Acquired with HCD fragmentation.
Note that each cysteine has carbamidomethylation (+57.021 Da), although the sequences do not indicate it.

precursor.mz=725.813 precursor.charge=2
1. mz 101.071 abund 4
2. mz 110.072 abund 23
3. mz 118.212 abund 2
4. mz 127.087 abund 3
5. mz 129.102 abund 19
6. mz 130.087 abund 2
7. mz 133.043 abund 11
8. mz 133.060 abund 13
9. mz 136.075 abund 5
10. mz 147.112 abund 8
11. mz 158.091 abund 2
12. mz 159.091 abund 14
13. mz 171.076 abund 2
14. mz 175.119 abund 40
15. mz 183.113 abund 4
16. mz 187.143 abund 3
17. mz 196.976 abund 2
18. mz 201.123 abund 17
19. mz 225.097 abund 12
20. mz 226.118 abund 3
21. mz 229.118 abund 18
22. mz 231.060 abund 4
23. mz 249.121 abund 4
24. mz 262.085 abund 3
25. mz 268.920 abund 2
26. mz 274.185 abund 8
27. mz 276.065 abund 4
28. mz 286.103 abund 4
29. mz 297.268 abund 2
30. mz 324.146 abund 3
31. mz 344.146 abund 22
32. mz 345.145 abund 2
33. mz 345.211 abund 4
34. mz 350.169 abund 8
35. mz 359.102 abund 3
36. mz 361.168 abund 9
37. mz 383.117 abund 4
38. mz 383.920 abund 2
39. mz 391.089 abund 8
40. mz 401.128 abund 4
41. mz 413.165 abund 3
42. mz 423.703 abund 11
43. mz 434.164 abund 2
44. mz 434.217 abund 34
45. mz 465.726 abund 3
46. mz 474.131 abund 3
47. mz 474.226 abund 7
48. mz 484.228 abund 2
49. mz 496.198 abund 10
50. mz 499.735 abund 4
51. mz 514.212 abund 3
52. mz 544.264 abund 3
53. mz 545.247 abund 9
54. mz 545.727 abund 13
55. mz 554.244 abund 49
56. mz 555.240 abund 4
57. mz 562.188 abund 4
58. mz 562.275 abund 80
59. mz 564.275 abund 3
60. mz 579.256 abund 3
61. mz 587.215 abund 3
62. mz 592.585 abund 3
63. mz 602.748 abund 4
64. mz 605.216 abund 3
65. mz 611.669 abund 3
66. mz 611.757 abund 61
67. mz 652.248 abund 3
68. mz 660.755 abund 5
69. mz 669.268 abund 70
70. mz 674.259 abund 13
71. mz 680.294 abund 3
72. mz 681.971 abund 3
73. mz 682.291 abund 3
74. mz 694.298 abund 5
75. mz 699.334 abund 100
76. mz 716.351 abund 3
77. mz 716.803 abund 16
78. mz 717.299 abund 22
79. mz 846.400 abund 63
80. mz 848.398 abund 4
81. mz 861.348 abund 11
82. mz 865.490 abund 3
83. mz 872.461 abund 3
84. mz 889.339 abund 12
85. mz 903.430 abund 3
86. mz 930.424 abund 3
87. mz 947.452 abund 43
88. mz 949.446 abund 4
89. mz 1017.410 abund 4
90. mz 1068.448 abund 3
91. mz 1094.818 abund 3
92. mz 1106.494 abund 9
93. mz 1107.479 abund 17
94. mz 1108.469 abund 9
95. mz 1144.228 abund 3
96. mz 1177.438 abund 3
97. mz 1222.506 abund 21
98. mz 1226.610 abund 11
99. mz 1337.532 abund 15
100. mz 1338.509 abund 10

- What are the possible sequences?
  * IDDCTFHQCVR (99%)

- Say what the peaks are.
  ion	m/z
imm(Q)	101.071
imm(H)	110.072
imm(C(cam))	133.043
y(1)-NH3	158.091
y(1)	175.119
a(2)	201.123
b(2)	229.118
int(DD)	231.060
int(TF)	249.121
int(CT)	262.085
y(2)	274.185
int(DC)	276.065
b(3)	344.146
y(5)++	350.169
int(DDC)	391.089
y(6)++	423.703
y(3)	434.217
y(7)++	474.226
y(4)-H2O	544.264
y(4)-NH3	545.247
y(8)-NH3++	545.727
y(8)++	554.244
y(4)	562.275
b(5)-H2O	587.215
y(9)-H2O++	602.748
b(5)	605.216
y(9)++	611.757
y(10)-NH3++	660.755
y(10)++	669.268
y(5)	699.334
prec-H2O++	716.803
prec-NH3++	717.299
y(6)	846.400
a(7)	861.348
b(7)	889.339
y(7)-NH3	930.424
y(7)	947.452
b(8)	1017.410
y(8)	1107.479
b(9)	1177.438
y(9)	1222.506
y(10)	1337.532

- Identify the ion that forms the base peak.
  m/z: 699.334 | Ion: y(5) | Description: the last 5 residues (HQCVR), charge 1+

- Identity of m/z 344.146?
  You are looking at b(3) at m/z 344.146, which corresponds to the first 3 residues (IDD), charge 1+.

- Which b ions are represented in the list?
  b2, b3, b5, b7, b8 and b9.

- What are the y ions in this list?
  y1, y2, y3, y4, y5, y6, y7, y8, y9 and y10.